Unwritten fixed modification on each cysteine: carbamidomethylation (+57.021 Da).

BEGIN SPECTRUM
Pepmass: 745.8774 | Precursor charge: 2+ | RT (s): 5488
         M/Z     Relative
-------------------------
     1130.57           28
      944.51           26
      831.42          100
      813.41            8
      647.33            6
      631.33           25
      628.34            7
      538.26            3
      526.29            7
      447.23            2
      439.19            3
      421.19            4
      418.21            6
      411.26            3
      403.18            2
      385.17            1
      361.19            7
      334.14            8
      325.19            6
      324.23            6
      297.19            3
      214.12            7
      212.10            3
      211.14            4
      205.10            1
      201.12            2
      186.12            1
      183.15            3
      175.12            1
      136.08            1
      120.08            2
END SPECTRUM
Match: (carb)-AVFGELPSGGGTVEK (possible)
Observed mass: 1489.740 Da
Peaks accounted for:
120.08 Imm-F
183.15 LP-CO internal
186.12 a2
201.12 TV internal
205.10 FG internal
211.14 LP internal
214.12 b2
334.14 FGE internal
361.19 b3
418.21 b4
447.23 FGEL internal
647.33 y7
813.41 y9-H2O
831.42 y9
944.51 y10
1130.57 y12

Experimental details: Origin (species): Homo sapiens. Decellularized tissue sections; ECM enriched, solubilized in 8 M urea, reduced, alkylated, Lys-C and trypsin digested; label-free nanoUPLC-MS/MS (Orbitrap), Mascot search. The proteins underwent trypsin digestion. Instrument of acquisition: Q Exactive.